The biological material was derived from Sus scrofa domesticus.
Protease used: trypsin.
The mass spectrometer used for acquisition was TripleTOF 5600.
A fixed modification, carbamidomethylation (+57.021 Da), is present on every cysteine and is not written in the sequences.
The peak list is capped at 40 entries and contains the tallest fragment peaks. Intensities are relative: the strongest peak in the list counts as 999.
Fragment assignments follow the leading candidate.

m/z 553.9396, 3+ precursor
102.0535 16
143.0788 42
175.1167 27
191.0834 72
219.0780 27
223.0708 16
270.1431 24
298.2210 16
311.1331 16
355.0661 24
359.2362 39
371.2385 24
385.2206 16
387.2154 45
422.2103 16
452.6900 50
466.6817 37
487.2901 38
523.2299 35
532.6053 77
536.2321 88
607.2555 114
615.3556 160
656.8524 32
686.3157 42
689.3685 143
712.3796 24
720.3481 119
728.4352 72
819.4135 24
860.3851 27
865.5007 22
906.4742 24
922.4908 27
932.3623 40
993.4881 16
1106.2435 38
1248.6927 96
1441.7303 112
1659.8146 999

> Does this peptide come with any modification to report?
Yes. What should be reported: oxidation on M5.

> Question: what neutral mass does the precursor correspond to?
Take the m/z, subtract 1.00728, multiply what remains by 3, and you get 1658.797 Da.

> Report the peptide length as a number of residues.
Peptide length = 14 residues.

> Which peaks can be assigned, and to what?
175.1167 y1 +R
487.2901 y4 +AQL
615.3556 y5 +Q
728.4352 y6 +L
865.5007 y7 +H
656.8524 y11²⁺
1441.7303 y12 +E
219.0780 b2 +SM
932.3623 b8
466.6817 b8²⁺
523.2299 b9²⁺ +L
191.0834 a2
532.6053 precursor-CH4SO³⁺
102.0535 immonium E

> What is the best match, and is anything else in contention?
SMESM(ox)RGHLQAQLR [98%]